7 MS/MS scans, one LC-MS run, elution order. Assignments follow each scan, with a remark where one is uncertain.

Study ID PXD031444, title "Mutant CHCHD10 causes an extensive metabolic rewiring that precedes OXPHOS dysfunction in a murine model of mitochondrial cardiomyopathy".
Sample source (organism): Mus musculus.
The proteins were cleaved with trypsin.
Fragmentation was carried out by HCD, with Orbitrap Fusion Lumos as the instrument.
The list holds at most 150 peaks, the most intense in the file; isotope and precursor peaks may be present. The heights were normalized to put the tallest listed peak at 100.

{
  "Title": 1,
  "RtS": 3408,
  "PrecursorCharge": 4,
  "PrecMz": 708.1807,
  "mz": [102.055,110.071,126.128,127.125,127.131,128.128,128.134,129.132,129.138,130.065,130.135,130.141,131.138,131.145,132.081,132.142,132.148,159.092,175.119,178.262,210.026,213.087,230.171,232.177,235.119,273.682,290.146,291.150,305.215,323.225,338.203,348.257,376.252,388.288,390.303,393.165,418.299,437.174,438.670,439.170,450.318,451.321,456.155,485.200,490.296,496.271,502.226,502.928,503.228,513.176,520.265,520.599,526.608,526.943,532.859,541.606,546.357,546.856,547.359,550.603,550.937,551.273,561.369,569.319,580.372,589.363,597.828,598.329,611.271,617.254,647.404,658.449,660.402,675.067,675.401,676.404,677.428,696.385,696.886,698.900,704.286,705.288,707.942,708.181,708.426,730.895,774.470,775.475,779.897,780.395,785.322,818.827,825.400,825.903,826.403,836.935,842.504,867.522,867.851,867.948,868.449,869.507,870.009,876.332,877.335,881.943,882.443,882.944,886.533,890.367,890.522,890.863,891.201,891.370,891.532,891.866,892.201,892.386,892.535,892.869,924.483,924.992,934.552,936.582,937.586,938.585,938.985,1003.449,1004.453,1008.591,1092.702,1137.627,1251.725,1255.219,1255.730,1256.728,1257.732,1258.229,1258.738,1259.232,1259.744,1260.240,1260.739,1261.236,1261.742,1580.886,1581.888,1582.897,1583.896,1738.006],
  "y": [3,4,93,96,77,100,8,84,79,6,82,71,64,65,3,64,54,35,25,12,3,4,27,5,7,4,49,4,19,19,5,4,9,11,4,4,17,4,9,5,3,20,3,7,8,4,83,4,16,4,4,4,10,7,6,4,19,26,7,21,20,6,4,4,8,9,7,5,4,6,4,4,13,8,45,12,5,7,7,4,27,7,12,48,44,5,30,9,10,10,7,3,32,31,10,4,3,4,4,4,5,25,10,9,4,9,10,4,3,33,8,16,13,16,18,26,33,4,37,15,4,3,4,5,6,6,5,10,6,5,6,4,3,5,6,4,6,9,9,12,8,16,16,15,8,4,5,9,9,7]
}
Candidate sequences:
1) (+304.21)-ANVAK(+304.21)PGLVD(-18.01)DFEK(+304.21)K(+304.21) | 0.25
2) (+304.21)-ANVAK(+304.21)PGLVDD(-18.01)FEK(+304.21)K(+304.21) | 0.15
What each peak is, taking the likeliest candidate: {"102.055": "immonium E", "126.128": "reporter ion", "127.125": "reporter ion", "127.131": "reporter ion", "128.128": "reporter ion", "128.134": "reporter ion", "129.132": "reporter ion", "129.138": "reporter ion", "130.135": "reporter ion", "130.141": "reporter ion", "131.138": "reporter ion", "131.145": "reporter ion", "132.142": "reporter ion", "132.148": "reporter ion", "305.215": "whole tag", "348.257": "a1", "376.252": "b1", "451.321": "y1", "490.296": "b2", "546.856": "b5^2", "547.359": "b5^2 isotope", "561.369": "a3", "580.372": "y4^2", "589.363": "b3", "660.402": "b4", "708.181": "prec^4", "708.426": "prec^4 isotope", "818.827": "y14^3", "869.507": "y10^2", "870.009": "y10^2 isotope", "1092.702": "b5", "1257.732": "y5-17", "1738.006": "y10"}

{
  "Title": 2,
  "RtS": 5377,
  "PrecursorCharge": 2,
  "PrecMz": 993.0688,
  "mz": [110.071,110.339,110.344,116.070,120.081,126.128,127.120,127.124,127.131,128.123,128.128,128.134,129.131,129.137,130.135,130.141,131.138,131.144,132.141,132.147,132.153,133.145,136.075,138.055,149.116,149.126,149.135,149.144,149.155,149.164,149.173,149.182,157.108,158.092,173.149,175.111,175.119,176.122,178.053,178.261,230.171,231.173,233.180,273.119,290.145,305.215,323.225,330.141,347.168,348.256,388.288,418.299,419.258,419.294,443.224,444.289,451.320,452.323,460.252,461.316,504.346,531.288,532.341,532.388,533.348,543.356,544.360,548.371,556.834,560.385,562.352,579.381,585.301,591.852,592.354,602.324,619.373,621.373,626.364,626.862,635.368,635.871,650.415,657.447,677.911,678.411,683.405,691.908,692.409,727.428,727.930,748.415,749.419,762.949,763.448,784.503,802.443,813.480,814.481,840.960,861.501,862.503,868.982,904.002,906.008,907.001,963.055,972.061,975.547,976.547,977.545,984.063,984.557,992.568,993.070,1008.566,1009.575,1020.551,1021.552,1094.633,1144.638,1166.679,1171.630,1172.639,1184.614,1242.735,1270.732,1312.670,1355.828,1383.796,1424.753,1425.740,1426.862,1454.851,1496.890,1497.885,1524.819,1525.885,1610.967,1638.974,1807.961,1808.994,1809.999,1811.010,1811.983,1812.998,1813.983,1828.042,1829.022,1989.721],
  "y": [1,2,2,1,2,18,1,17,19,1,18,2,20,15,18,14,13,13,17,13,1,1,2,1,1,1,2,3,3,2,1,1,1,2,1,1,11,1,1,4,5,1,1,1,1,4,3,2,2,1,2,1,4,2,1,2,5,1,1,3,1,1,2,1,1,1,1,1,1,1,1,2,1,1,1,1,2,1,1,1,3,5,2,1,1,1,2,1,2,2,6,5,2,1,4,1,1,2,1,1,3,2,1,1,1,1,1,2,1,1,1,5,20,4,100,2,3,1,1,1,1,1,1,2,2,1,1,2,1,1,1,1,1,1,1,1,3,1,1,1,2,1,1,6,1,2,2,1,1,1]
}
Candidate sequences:
1) (+304.21)-RVIQ(+0.98)YFASIAAIGDR | 0.50
What each peak is: {"120.081": "immonium F", "126.128": "reporter ion", "127.120": "reporter ion", "127.124": "reporter ion", "127.131": "reporter ion", "128.123": "reporter ion", "128.128": "reporter ion", "128.134": "reporter ion", "129.131": "reporter ion", "129.137": "reporter ion", "130.135": "reporter ion", "130.141": "reporter ion", "131.138": "reporter ion", "131.144": "reporter ion", "132.141": "reporter ion", "132.147": "reporter ion", "132.153": "reporter ion", "133.145": "reporter ion", "136.075": "immonium Y", "157.108": "y1-18", "158.092": "y1-17", "175.119": "y1", "176.122": "y1 isotope", "273.119": "y2-17", "290.145": "y2", "305.215": "whole tag", "330.141": "y3-17", "347.168": "y3", "443.224": "y4-17", "460.252": "y4", "461.316": "b1", "531.288": "y5", "532.388": "a2", "543.356": "b2-17", "544.360": "b2-17 isotope", "560.385": "b2", "585.301": "y6-17", "602.324": "y6", "626.862": "b8-18^2", "635.871": "b8^2", "683.405": "b9-18^2", "692.409": "b9^2", "727.930": "b10^2", "763.448": "b11^2", "784.503": "b4-18", "802.443": "y8", "906.008": "b14^2", "984.063": "prec-18^2", "984.557": "prec-17^2", "993.070": "prec^2", "1020.551": "y10", "1021.552": "y10 isotope", "1094.633": "b6-18", "1166.679": "b7-17", "1270.732": "b8", "1312.670": "y12", "1383.796": "b9", "1425.740": "y13", "1454.851": "b10", "1497.885": "a11", "1524.819": "y14", "1525.885": "b11", "1610.967": "a12", "1638.974": "b12", "1811.010": "b14"}

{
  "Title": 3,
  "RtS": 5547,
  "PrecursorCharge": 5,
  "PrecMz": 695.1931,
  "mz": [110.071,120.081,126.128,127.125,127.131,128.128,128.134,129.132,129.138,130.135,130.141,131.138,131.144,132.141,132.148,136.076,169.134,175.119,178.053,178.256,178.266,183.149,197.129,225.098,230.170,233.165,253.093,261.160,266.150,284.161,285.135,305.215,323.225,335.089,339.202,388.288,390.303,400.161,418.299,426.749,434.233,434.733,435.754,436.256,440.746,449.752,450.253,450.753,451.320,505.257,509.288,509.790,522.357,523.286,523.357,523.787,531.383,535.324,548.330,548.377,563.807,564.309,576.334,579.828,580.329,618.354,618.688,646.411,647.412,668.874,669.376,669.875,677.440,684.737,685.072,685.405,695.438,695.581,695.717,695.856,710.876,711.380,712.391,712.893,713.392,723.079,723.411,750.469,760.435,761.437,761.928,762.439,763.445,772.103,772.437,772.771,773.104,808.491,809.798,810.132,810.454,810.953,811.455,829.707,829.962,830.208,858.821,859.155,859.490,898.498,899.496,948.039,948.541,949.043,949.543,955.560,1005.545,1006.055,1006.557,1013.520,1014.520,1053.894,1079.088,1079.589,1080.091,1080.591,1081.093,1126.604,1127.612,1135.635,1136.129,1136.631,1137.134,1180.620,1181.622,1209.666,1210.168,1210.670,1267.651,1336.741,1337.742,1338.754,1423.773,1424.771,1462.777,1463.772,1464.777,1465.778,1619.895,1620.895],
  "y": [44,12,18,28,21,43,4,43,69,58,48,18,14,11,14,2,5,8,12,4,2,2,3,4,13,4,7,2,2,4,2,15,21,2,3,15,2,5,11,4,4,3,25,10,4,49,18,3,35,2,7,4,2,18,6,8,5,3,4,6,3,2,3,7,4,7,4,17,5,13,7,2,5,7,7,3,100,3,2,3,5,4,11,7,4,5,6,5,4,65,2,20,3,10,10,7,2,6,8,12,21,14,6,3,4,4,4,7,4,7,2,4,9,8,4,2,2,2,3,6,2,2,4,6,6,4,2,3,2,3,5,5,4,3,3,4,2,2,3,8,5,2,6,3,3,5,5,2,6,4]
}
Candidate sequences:
1) (+304.21)-IDLDHDLIMGIYQGAADLK(+304.21)SELK(+304.21) isolated at M+1 | 0.70
2) (+304.21)-IDLDHDLIMGIYQ(+0.98)GAADLK(+304.21)SELK(+304.21) | 0.15
What each peak is, taking the likeliest candidate: {"110.071": "immonium H", "126.128": "reporter ion", "127.125": "reporter ion", "127.131": "reporter ion", "128.128": "reporter ion", "128.134": "reporter ion", "129.132": "reporter ion", "129.138": "reporter ion", "130.135": "reporter ion", "130.141": "reporter ion", "131.138": "reporter ion", "131.144": "reporter ion", "132.141": "reporter ion", "132.148": "reporter ion", "136.076": "immonium Y", "305.215": "whole tag", "390.303": "a1", "418.299": "b1", "440.746": "b5-18^2", "449.752": "b5^2", "450.253": "b5^2 isotope", "450.753": "b5^2 2nd isotope", "451.320": "y1", "563.807": "b7^2", "564.309": "b7^2 isotope", "646.411": "b3", "647.412": "b3 isotope", "761.437": "b4", "762.439": "b4 isotope", "763.445": "b4 2nd isotope", "898.498": "b5", "899.496": "b5 isotope", "1013.520": "b6", "1014.520": "b6 isotope", "1126.604": "b7", "1127.612": "b7 isotope"}

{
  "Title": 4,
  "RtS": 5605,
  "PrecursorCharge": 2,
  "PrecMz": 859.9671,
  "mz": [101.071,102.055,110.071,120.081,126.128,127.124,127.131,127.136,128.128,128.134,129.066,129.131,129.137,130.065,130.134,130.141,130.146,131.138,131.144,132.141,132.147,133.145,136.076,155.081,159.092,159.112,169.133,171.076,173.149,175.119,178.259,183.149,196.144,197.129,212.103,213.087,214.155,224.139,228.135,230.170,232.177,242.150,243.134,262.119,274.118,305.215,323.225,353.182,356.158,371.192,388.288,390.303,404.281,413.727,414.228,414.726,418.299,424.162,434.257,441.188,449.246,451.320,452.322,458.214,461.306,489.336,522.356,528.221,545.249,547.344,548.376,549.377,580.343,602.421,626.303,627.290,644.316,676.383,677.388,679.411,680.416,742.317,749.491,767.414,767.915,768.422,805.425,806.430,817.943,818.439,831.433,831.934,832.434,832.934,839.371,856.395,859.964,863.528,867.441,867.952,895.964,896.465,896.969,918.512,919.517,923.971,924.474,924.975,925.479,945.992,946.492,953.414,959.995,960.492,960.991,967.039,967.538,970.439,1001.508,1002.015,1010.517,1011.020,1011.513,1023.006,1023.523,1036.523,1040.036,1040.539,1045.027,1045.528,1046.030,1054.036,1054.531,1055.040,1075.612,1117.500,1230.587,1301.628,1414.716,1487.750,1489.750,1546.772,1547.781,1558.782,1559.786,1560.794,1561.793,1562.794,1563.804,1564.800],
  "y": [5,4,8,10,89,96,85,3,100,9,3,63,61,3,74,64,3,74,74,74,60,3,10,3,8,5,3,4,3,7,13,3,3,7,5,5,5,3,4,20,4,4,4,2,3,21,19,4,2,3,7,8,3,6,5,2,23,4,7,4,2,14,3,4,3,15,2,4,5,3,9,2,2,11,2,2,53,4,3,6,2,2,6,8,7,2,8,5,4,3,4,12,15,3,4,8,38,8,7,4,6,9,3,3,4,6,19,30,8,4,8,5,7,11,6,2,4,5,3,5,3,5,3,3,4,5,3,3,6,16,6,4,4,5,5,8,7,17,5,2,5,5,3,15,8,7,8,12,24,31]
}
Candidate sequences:
1) (+304.21)-LALFNPDVSWD(-18.01)R | 0.85
Modified residues: a TMTpro tag on the N-terminus and dehydration on D11
Order not fixed by the main ion series: P6-D7, W10-D11
What each peak is: {"120.081": "immonium F", "126.128": "reporter ion", "127.124": "reporter ion", "127.131": "reporter ion", "127.136": "reporter ion", "128.128": "reporter ion", "128.134": "reporter ion", "129.131": "reporter ion", "129.137": "reporter ion", "130.134": "reporter ion", "130.141": "reporter ion", "130.146": "reporter ion", "131.138": "reporter ion", "131.144": "reporter ion", "132.141": "reporter ion", "132.147": "reporter ion", "133.145": "reporter ion", "159.092": "immonium W", "175.119": "y1", "305.215": "whole tag", "390.303": "a1", "418.299": "b1", "441.188": "y3-17", "458.214": "y3", "489.336": "b2", "528.221": "y4-17", "545.249": "y4", "602.421": "b3", "626.303": "y5-18", "627.290": "y5-17", "644.316": "y5", "742.317": "y6-17", "749.491": "b4", "839.371": "y7-17", "856.395": "y7", "859.964": "prec^2", "863.528": "b5", "953.414": "y8-17", "970.439": "y8", "1075.612": "b7", "1117.500": "y9", "1230.587": "y10", "1301.628": "y11"}

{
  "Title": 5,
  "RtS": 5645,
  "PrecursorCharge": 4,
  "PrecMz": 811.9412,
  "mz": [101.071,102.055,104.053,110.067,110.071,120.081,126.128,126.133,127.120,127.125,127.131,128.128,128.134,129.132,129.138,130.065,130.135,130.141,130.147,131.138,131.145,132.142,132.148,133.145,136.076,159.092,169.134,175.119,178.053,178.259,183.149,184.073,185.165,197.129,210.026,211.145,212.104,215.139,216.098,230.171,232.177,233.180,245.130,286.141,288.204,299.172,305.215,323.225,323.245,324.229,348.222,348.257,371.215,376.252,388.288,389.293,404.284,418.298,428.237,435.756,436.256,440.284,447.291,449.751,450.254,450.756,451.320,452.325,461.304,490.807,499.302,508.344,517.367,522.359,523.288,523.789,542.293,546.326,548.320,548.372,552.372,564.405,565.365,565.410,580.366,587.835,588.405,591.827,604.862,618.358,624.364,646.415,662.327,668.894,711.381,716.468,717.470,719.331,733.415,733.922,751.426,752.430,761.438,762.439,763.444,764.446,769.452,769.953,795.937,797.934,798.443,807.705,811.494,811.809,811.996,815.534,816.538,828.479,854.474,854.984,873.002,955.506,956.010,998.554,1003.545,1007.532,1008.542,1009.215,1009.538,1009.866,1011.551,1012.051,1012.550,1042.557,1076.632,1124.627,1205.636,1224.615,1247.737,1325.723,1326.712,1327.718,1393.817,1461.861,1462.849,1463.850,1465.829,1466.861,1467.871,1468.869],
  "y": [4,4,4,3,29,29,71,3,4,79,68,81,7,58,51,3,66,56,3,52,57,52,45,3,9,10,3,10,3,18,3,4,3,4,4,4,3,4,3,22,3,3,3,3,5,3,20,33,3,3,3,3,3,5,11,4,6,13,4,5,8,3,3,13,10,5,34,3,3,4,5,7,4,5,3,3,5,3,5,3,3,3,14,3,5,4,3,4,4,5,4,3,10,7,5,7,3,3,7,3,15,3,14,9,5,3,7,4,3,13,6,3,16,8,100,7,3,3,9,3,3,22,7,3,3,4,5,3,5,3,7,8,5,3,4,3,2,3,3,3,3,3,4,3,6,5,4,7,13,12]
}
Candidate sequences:
1) (+304.21)-ENK(+304.21)N(+0.98)LQEEISDLTEQLGEGGK(+304.21) | 0.90
2) (+304.21)-EN(+0.98)K(+304.21)NLQEEISDLTEQLGEGGK(+304.21) | 0.10
Modified residues: a TMTpro tag on the N-terminus, a TMTpro tag on K3, deamidation on N4 and a TMTpro tag on K21
Order not fixed by the main ion series: E1-K3, S10-D11, L12-L16, G17-E18
What each peak is, taking the likeliest candidate: {"101.071": "immonium Q", "102.055": "immonium E", "126.128": "reporter ion", "126.133": "reporter ion", "127.120": "reporter ion", "127.125": "reporter ion", "127.131": "reporter ion", "128.128": "reporter ion", "128.134": "reporter ion", "129.132": "reporter ion", "129.138": "reporter ion", "130.135": "reporter ion", "130.141": "reporter ion", "130.147": "reporter ion", "131.138": "reporter ion", "131.145": "reporter ion", "132.142": "reporter ion", "132.148": "reporter ion", "133.145": "reporter ion", "299.172": "internal QLG", "305.215": "whole tag", "451.320": "y1", "452.325": "y1 isotope", "490.807": "b3^2", "508.344": "y2", "548.320": "b4^2", "565.365": "y3", "604.862": "b5^2", "668.894": "b6^2", "733.415": "b7^2", "733.922": "b7^2 isotope", "751.426": "y5", "752.430": "y5 isotope", "797.934": "b8^2", "854.474": "b9^2", "854.984": "b9^2 isotope", "955.506": "b11^2", "956.010": "b11^2 isotope", "1003.545": "b12-17^2", "1205.636": "y9-17", "1465.829": "b7"}

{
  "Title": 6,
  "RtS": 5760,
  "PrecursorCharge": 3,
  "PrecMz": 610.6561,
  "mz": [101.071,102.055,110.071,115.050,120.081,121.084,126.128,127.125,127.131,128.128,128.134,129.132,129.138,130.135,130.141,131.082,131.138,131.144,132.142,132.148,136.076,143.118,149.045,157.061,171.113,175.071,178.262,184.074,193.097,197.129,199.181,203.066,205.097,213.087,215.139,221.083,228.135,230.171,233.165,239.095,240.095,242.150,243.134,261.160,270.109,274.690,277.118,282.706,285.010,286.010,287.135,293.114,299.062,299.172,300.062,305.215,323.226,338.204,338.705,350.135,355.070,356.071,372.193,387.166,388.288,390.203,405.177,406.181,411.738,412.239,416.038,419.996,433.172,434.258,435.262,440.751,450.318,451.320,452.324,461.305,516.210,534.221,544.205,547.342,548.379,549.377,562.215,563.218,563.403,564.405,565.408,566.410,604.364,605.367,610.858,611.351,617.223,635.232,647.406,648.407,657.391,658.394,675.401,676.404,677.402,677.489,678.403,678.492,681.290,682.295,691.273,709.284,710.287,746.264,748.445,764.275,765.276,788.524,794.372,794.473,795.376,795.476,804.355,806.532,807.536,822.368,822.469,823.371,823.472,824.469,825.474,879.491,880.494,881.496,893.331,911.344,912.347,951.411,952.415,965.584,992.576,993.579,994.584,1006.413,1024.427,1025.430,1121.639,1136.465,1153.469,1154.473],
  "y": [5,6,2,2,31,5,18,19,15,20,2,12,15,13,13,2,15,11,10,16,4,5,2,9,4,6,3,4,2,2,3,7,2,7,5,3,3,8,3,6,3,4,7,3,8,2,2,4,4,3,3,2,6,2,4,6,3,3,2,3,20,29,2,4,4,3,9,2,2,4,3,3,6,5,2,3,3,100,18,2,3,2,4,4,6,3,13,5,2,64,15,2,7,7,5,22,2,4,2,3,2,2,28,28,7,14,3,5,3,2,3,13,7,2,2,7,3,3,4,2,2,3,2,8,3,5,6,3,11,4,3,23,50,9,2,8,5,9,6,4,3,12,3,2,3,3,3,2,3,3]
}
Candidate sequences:
1) SDPDGYEFLEILK(+304.21) | 0.99
Modified residues: a TMTpro tag on K13
Order not fixed by the main ion series: S1-D2, P3-Y6
What each peak is: {"102.055": "immonium E", "120.081": "immonium F", "121.084": "immonium F isotope", "126.128": "reporter ion", "127.125": "reporter ion", "127.131": "reporter ion", "128.128": "reporter ion", "128.134": "reporter ion", "129.132": "reporter ion", "129.138": "reporter ion", "130.135": "reporter ion", "130.141": "reporter ion", "131.138": "reporter ion", "131.144": "reporter ion", "132.142": "reporter ion", "132.148": "reporter ion", "136.076": "immonium Y", "175.071": "a2", "203.066": "b2", "270.109": "internal PDG", "282.706": "y2^2", "305.215": "whole tag", "350.135": "internal GYE", "372.193": "internal EFL-18", "390.203": "internal EFL", "433.172": "internal PDGY", "451.320": "y1", "452.324": "y1 isotope", "562.215": "internal PDGYE", "563.218": "internal PDGYE isotope", "564.405": "y2", "565.408": "y2 isotope", "566.410": "y2 2nd isotope", "617.223": "b6-18", "635.232": "b6", "677.489": "y3", "678.492": "y3 isotope", "709.284": "internal PDGYEF", "710.287": "internal PDGYEF isotope", "746.264": "b7-18", "764.275": "b7", "765.276": "b7 isotope", "788.524": "y4-18", "806.532": "y4", "807.536": "y4 isotope", "893.331": "b8-18", "911.344": "b8", "912.347": "b8 isotope", "1006.413": "b9-18", "1024.427": "b9", "1025.430": "b9 isotope", "1153.469": "b10", "1154.473": "b10 isotope"}

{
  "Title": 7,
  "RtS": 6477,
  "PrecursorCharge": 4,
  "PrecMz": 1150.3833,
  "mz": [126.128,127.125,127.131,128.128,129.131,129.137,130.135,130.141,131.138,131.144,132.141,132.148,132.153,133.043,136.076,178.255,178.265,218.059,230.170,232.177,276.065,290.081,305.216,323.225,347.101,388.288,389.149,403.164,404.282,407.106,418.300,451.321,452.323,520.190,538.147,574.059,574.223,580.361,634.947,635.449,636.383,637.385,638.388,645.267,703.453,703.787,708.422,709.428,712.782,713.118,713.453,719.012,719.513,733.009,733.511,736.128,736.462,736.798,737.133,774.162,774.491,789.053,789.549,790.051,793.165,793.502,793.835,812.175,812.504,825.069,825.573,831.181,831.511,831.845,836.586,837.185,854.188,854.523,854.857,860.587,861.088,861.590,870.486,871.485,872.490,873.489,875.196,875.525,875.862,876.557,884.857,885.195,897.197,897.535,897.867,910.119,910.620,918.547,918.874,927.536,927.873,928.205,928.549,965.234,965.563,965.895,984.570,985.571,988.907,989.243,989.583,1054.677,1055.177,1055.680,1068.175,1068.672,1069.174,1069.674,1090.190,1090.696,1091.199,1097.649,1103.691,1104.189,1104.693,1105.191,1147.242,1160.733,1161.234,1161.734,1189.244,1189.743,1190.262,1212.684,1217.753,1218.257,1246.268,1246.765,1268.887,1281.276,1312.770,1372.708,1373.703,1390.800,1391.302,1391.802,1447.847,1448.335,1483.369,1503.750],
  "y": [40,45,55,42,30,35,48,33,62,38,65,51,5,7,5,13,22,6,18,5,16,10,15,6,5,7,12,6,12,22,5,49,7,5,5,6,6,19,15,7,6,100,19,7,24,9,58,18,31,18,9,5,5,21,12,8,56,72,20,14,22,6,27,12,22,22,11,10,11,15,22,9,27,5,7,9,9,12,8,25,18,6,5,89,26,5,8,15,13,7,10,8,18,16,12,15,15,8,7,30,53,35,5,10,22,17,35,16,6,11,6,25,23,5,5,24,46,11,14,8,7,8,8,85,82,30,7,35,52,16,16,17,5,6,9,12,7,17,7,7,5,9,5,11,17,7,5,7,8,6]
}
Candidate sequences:
1) (+304.21)-VK(+304.21)K(+304.21)PVIAAVN(-17.03)GYALGGGC(+57.02)ELAMMC(+57.02)DIIYAGEK(+304.21) | 0.70
What each peak is: {"126.128": "reporter ion", "127.125": "reporter ion", "127.131": "reporter ion", "128.128": "reporter ion", "129.131": "reporter ion", "129.137": "reporter ion", "130.135": "reporter ion", "130.141": "reporter ion", "131.138": "reporter ion", "131.144": "reporter ion", "132.141": "reporter ion", "132.148": "reporter ion", "132.153": "reporter ion", "133.043": "immonium C(cam)", "136.076": "immonium Y", "218.059": "internal GC(+57.02)", "276.065": "internal C(+57.02)D", "290.081": "internal C(+57.02)E", "305.216": "whole tag", "347.101": "internal GC(+57.02)E", "389.149": "internal C(+57.02)DI", "403.164": "internal C(+57.02)EL", "404.282": "b1", "407.106": "internal MC(+57.02)D", "451.321": "y1", "452.323": "y1 isotope", "520.190": "internal MC(+57.02)DI", "538.147": "internal MMC(+57.02)D", "574.059": "b8^3", "580.361": "y2", "634.947": "b3^2", "635.449": "b3^2 isotope", "637.385": "y3", "638.388": "y3 isotope", "708.422": "y4", "709.428": "y4 isotope", "712.782": "b12^3", "713.118": "b12^3 isotope", "713.453": "b12^3 2nd isotope", "733.009": "b5^2", "733.511": "b5^2 isotope", "736.462": "b13^3", "736.798": "b13^3 isotope", "737.133": "b13^3 2nd isotope", "774.162": "b14^3", "774.491": "b14^3 isotope", "789.549": "b6^2", "790.051": "b6^2 isotope", "793.165": "b15^3", "793.502": "b15^3 isotope", "793.835": "b15^3 2nd isotope", "812.175": "b16^3", "812.504": "b16^3 isotope", "825.069": "b7^2", "825.573": "b7^2 isotope", "831.181": "b17^3", "836.586": "b2", "860.587": "b8^2", "861.088": "b8^2 isotope", "861.590": "b8^2 2nd isotope", "871.485": "y5", "872.490": "y5 isotope", "873.489": "y5 2nd isotope", "910.119": "b9^2", "910.620": "b9^2 isotope", "927.536": "b19^3", "927.873": "b19^3 isotope", "928.205": "b19^3 2nd isotope", "965.234": "b20^3", "965.563": "b20^3 isotope", "965.895": "b20^3 2nd isotope", "984.570": "y6", "985.571": "y6 isotope", "988.907": "b21^3", "989.243": "b21^3 isotope", "989.583": "b21^3 2nd isotope", "1068.672": "b12^2", "1069.174": "b12^2 isotope", "1069.674": "b12^2 2nd isotope", "1097.649": "y7", "1104.189": "b13^2", "1104.693": "b13^2 isotope", "1105.191": "b13^2 2nd isotope", "1160.733": "b14^2", "1161.234": "b14^2 isotope", "1161.734": "b14^2 2nd isotope", "1189.244": "b15^2", "1189.743": "b15^2 isotope", "1212.684": "y8", "1217.753": "b16^2", "1218.257": "b16^2 isotope", "1246.268": "b17^2", "1246.765": "b17^2 isotope", "1268.887": "b3", "1372.708": "y9", "1373.703": "y9 isotope", "1390.800": "b19^2", "1391.302": "b19^2 isotope", "1391.802": "b19^2 2nd isotope", "1503.750": "y10"}